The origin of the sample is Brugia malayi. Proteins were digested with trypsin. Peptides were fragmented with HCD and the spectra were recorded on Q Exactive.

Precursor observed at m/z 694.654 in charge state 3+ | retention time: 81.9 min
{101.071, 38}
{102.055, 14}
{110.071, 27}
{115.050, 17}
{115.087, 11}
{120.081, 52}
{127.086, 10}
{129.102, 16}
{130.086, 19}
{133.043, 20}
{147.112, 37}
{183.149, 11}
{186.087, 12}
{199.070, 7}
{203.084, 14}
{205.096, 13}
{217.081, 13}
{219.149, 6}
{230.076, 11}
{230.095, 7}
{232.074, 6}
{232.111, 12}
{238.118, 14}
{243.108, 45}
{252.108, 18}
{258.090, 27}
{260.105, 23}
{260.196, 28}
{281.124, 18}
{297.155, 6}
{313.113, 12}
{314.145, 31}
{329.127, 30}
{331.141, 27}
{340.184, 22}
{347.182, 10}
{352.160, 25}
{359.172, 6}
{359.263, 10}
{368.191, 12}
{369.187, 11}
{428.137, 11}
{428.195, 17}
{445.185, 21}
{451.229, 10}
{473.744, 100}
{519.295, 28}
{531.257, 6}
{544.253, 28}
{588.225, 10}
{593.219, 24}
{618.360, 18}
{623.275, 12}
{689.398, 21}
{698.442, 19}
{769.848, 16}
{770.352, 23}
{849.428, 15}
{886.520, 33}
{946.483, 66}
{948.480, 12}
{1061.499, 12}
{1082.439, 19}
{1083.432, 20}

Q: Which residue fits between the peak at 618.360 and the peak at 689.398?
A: gap=71.038; residue=alanine (A); residue mass=71.037

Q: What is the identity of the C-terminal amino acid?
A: The residue is lysine (K).

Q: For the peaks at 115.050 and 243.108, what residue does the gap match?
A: The spacing of 128.058 matches glutamine (Q), whose residue mass is 128.059.

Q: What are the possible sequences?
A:
* GGQAMVFGGSEDPC(cam)AVC(cam)VLK: 99%

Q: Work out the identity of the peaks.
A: 101.071 (immonium Q); 102.055 (immonium E); 115.050 (b2); 120.081 (immonium F); 129.102 (y1-H2O); 130.086 (y1-NH3); 133.043 (immonium C(cam)); 147.112 (y1); 186.087 (int(GQ)); 199.070 (int(SE-H2O)); 203.084 (int(AM)); 205.096 (int(FG)); 217.081 (int(SE)); 230.095 (int(PC(cam)-CO)); 232.074 (int(C(cam)A)); 232.111 (int(VC(cam)-CO)); 243.108 (b3); 258.090 (int(PC(cam))); 260.105 (int(VC(cam))); 260.196 (y2); 314.145 (b4); 329.127 (int(PC(cam)A)); 331.141 (int(QAM)); 359.172 (int(VC(cam)V)); 359.263 (y3); 428.195 (int(PC(cam)AV)); 445.185 (b5); 473.744 (y8++); 519.295 (y4); 531.257 (y9++); 544.253 (b6); 588.225 (int(PC(cam)AVC(cam))); 618.360 (y5); 689.398 (y6); 769.848 (y14++); 770.352 (y14++ M+1); 849.428 (y7); 946.483 (y8); 1061.499 (y9)

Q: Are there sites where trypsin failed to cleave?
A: No missed sites.

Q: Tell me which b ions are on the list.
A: b2, b3, b4, b5 and b6.

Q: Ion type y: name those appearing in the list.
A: y1, y2, y3, y4, y5, y6, y7, y8, y9 and y14.

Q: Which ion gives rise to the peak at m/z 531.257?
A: It is y9++ at m/z 531.257: the last 9 residues (DPCAVCVLK), charge 2+.